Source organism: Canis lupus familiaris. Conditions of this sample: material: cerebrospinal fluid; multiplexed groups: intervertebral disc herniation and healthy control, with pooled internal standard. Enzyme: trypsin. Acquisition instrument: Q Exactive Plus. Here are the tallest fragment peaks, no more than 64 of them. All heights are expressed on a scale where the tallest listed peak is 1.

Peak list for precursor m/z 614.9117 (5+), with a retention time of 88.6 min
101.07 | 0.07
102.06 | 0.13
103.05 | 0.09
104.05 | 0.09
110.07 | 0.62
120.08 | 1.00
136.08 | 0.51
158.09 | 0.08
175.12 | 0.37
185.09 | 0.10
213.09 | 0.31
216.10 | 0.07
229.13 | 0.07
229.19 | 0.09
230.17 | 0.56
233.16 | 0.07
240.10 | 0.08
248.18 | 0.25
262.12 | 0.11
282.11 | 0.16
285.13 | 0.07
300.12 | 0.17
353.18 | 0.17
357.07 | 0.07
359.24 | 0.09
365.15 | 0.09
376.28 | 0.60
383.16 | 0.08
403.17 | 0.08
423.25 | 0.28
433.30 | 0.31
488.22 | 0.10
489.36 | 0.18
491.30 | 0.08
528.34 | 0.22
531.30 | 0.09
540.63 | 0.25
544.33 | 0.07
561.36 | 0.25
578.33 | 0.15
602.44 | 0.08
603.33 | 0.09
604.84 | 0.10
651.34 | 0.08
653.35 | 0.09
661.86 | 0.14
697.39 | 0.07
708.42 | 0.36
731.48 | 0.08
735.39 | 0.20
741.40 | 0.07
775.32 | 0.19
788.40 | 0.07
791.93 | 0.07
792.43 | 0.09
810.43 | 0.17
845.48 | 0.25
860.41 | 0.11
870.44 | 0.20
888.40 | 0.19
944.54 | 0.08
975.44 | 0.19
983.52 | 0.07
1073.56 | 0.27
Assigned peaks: immonium Q at 101.07 | immonium M at 104.05 | immonium H at 110.07 | immonium F at 120.08 | immonium Y at 136.08 | internal-SP at 185.09 | internal-PD at 213.09 | internal-NT at 216.10 | cleaved tag at 230.17 | internal-FN at 262.12 | internal-SPD-H2O at 282.11 | internal-HF at 285.13 | internal-SPD at 300.12 | y1 at 376.28 | b3 at 403.17 | y5++ at 423.25 | y2 at 433.30 | b9++ at 488.22 | y3-NH3 at 544.33 | y3 at 561.36 | y8++ at 604.84 | y9-NH3++ at 653.35 | y9++ at 661.86 | y4 at 708.42 | y10++ at 735.39 | b7 at 775.32 | y11++ at 791.93 | y11++ isotope at 792.43 | y5 at 845.48 | a8 at 860.41 | b8 at 888.40 | y6 at 944.54 | b9 at 975.44
Best candidate: MDRPMSGISPDSTLLFNTYVHFQGK(tmt) (0.99)
Mods: a TMT 6/10/11-plex tag on K25
Monoisotopic mass: 3069.5255 Da
Mass error: -1.1 ppm
Matched intensity: 66%
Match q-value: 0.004